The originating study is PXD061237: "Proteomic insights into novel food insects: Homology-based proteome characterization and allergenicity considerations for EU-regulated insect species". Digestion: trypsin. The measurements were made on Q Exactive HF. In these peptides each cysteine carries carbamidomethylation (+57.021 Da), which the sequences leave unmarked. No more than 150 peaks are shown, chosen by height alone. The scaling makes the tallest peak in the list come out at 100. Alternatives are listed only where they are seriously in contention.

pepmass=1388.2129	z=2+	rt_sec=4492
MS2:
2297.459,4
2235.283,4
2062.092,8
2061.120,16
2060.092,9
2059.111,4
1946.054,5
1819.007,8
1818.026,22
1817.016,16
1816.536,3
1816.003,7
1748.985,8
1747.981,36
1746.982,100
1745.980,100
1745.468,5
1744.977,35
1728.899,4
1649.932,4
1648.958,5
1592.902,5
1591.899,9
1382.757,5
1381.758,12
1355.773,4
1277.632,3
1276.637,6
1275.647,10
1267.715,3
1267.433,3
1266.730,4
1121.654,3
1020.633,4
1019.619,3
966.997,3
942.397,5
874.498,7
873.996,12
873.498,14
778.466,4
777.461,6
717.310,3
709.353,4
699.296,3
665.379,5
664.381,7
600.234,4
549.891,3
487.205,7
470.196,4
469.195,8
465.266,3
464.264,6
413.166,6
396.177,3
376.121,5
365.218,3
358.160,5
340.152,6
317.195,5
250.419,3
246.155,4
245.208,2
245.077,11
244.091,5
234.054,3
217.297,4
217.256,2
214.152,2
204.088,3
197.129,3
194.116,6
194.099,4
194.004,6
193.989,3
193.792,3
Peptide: ELDEMVNEAPGPINFTQLLSLFAAR [probable]
Theoretical neutral mass: 2774.3949 Da
Error: +5.9 ppm
Share of listed intensity explained: 21%
Backbone bonds with an ion: 11 of 24
Source protein: Myosin regulatory light chain (A0A9E7YWL6)
Protein positions: 99-123
Peak annotations: 246.155: y2, 317.195: y3, 464.264: y4, 664.381: y6, 777.461: y7, 1266.730: y11, 1744.977: y16, 1816.003: y17, 2059.111: y19, 358.160: b3, 487.205: b4, 717.310: b6, 340.152: b3-H2O, 469.195: b4-H2O, 600.234: b5-H2O, 699.296: b6-H2O, 942.397: b8-H2O, 365.218: internal-PGPI, 376.121: internal-DEM, 465.266: y4 M+1, 470.196: b4-H2O M+1, 665.379: y6 M+1, 778.466: y7 M+1